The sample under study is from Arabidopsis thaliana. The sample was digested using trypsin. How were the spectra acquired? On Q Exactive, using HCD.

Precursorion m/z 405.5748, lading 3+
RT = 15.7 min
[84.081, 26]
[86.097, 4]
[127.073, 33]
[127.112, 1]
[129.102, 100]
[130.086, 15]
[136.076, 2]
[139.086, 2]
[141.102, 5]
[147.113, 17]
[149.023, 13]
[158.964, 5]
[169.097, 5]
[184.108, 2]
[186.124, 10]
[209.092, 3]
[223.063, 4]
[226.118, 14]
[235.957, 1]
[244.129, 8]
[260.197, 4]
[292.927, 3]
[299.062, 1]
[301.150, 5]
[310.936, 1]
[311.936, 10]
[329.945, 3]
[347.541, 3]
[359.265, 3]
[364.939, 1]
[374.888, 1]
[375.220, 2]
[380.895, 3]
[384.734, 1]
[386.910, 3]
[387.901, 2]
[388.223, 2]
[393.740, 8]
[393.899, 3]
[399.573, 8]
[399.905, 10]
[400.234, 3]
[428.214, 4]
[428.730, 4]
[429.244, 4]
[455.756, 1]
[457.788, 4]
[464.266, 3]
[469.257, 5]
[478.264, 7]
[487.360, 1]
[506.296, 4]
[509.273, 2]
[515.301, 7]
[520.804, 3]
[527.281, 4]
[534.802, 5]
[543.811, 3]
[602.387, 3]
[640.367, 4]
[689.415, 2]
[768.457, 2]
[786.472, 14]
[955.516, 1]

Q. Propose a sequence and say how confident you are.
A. GKDKPSDKVLK
Confidence in the match: firm

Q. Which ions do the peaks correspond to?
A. y1 (147.113); y2 (260.197); y3 (359.265); y4 (487.360); y5 (602.387); y6 (689.415); y7 (786.472); y7++ (393.740); y8++ (457.788); y9++ (515.301); b2 (186.124); b3 (301.150); b4 (429.244); b8++ (428.730); b9 (955.516); b9++ (478.264); b10++ (534.802); y1-H2O (129.102); y1-NH3 (130.086); y7-H2O (768.457); y7-H2O++ (384.734); y9-H2O++ (506.296); b2-NH3 (169.097); b5-NH3 (509.273); b9-H2O++ (469.257); parent-H2O+++ (399.573); internal-DKPS (428.214); internal-PSDKV (527.281); internal-PSDKVL (640.367); imm K-NH3 (84.081); imm L/I (86.097); parent-H2O+++ 13C (399.905)

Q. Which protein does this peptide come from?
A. DEK domain-containing chromatin-associated protein 3 (DEK3, Q9SUA1), residues 673 to 683; the same sequence is also encoded elsewhere (other genes: 4).

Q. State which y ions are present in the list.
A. y1, y2, y3, y4, y5, y6, y7, y8 and y9.

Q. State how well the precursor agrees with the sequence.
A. The calculated value is m/z 405.5750, and the resulting error is -0.4 ppm.